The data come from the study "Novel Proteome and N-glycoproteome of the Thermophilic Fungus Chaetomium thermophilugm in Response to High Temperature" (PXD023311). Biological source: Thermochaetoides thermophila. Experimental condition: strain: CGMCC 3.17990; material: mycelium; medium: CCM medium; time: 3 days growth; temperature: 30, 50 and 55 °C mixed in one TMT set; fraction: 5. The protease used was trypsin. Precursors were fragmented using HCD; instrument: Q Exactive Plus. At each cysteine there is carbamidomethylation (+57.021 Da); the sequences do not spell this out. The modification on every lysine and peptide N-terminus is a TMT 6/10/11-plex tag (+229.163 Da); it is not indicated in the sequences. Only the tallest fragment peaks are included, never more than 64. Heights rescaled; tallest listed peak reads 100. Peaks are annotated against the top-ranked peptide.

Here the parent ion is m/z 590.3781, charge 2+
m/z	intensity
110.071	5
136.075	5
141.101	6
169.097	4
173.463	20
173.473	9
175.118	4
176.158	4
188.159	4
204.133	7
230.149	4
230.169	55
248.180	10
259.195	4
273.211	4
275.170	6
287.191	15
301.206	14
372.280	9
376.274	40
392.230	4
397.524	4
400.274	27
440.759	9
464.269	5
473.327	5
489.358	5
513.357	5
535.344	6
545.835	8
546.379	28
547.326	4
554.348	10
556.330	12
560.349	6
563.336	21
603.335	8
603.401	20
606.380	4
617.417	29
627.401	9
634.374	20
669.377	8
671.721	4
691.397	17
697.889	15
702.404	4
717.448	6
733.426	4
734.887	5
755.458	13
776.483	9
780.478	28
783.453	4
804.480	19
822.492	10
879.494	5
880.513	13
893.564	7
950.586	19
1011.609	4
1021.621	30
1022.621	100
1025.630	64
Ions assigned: 136.08 is imm. Y, 230.17 is whole tag, 259.20 is a1, 287.19 is b1, 372.28 is a2, 376.27 is y1, 400.27 is b2, 489.36 is y2, 535.34 is a3, 546.38 is y3, 563.34 is b3, 606.38 is a4, 617.42 is y4, 634.37 is b4, 691.40 is b5, 776.48 is a6, 780.48 is y5, 804.48 is b6, 893.56 is y6
Rank 1: GLYAGIK, 99%
Elemental formula: C50[13C]8H96N10[15N]2O13
Calculated monoisotopic mass: 1178.7429 Da
Precursor mass error: -1.1 ppm
Intensity explained: 40%
Bonds covered: 6 of 6
From protein: Ysc84 actin-binding domain-containing protein (CTHT_0020290, G0S3A4)
Position in protein: 348-354
Stretches of unproven order: none